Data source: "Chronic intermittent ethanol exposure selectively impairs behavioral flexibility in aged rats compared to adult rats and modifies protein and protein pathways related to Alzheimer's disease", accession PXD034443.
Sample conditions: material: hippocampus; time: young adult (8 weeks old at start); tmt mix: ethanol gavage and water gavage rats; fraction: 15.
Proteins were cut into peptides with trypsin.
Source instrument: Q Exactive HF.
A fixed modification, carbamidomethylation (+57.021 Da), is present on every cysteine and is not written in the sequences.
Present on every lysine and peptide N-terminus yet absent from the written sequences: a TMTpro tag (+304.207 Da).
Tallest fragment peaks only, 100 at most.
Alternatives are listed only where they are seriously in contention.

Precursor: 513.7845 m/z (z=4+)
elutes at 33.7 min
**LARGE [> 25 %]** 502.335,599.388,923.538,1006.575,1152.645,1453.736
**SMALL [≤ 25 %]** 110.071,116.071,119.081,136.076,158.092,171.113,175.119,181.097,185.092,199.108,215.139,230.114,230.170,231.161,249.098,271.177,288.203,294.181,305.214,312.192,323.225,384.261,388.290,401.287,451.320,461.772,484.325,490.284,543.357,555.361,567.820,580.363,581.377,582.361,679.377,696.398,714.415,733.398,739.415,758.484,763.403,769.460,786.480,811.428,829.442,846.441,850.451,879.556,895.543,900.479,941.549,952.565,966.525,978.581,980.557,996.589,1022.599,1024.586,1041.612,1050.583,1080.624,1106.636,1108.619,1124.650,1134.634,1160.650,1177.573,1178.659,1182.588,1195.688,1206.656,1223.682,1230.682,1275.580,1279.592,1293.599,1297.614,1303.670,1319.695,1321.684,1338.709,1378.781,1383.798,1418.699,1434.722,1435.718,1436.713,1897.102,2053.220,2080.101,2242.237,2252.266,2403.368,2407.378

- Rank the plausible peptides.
  RVPEHTQADDPTLLR [almost certain]

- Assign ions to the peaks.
  H immonium: 110.071
y(1)-NH3+: 158.092
int(PT-CO): 171.113
y(1)+: 175.119
int(PT-H2O): 181.097
int(PT): 199.108
int(TL): 215.139
int(TQ): 230.114
b(1)++: 231.161
y(2)-NH3+: 271.177
y(2)+: 288.203
int(PTL-H2O): 294.181
cleaved tag: 305.214
int(PTL): 312.192
y(3)-NH3+: 384.261
y(3)+: 401.287
y(4)-H2O+: 484.325
y(4)+: 502.335
b(2)-NH3+: 543.357
b(7)-H2O++: 567.820
y(5)-H2O+: 581.377
y(5)-NH3+: 582.361
y(5)+: 599.388
y(6)-H2O+: 696.398
y(6)+: 714.415
a(4)+: 758.484
b(4)-NH3+: 769.460
b(4)+: 786.480
y(7)-H2O+: 811.428
y(7)+: 829.442
a(5)+: 895.543
y(8)+: 900.479
b(5)+: 923.538
a(6)+: 996.589
b(6)-H2O+: 1006.575
b(6)+: 1024.586
a(7)+: 1124.650
b(7)-H2O+: 1134.634
b(7)+: 1152.645
a(8)+: 1195.688
b(8)-NH3+: 1206.656
b(8)+: 1223.682
b(9)-NH3+: 1321.684
b(9)+: 1338.709
b(10)-H2O+: 1435.718
b(10)-NH3+: 1436.713
b(10)+: 1453.736